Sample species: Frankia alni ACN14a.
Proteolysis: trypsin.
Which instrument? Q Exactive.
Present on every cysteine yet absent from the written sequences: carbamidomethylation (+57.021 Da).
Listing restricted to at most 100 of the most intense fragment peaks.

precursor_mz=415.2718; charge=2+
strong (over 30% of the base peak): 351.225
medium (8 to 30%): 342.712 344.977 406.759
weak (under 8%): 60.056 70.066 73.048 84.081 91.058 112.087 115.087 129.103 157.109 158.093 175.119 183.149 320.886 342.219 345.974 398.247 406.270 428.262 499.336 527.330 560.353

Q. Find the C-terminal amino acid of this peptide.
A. Lysine, written K.

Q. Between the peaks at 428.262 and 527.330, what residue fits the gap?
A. Observed 99.068, residue mass 99.068, matched to valine (V).

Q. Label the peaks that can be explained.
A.
- 84.081: immonium K-NH3
- 112.087: immonium R-NH3
- 129.103: y1-H2O
- 342.219: b6++
- 406.270: precursor-H2O++
- 406.759: precursor-NH3++
- 428.262: b4
- 499.336: a5
- 527.330: b5
- 560.353: y5

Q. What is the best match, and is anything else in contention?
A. RLSAVRK, probability 0.98

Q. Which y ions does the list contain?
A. y5.

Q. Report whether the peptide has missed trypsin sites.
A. Uncut after R1 and R6; total 2.